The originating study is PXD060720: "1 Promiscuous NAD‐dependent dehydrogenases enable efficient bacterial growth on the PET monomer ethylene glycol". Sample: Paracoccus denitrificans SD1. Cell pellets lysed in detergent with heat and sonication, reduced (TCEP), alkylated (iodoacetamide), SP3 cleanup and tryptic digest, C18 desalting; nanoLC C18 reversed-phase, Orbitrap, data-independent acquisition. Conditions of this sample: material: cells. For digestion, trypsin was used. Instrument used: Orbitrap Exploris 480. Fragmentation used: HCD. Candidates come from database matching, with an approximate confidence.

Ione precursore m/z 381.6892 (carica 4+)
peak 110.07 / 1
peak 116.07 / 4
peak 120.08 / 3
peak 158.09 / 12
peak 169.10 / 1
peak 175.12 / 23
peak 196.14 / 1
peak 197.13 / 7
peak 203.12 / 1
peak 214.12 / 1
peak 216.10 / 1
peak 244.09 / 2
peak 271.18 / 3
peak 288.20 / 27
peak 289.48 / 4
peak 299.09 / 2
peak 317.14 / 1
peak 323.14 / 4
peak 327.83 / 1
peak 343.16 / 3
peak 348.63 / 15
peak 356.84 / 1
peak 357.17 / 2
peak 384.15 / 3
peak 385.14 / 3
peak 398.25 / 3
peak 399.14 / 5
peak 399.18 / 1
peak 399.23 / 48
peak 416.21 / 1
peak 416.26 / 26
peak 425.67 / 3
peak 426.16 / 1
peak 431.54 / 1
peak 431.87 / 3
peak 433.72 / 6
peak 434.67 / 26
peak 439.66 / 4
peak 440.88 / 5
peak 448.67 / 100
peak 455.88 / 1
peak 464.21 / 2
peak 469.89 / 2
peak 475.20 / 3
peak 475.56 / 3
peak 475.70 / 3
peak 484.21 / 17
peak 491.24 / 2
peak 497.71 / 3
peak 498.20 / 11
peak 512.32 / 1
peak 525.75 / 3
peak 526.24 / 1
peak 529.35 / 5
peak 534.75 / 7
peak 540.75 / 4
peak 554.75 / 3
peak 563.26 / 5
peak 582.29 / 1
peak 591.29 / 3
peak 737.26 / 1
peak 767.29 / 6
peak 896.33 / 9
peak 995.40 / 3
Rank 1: VNELSDAEVLQIR and a calcium ion in place of two protons (+37.947 Da), position not fixed by the fragments
P(correct): 0.90
Species: Paracoccus denitrificans
Fragment matches: 158.09 is y1-NH3 | 175.12 is y1 | 214.12 is b2 | 216.10 is internal NE-CO | 244.09 is internal NE | 271.18 is y2-NH3 | 288.20 is y2 | 343.16 is b3 | 357.17 is internal NEL | 398.25 is y3-H2O | 399.23 is y3-NH3 | 416.26 is y3 | 491.24 is y8^2 | 512.32 is y4-NH3 | 525.75 is y9-H2O^2 | 529.35 is y4 | 534.75 is y9^2 | 582.29 is y10-H2O^2 | 591.29 is y10^2 | 767.29 is b7 | 896.33 is b8 | 995.40 is b9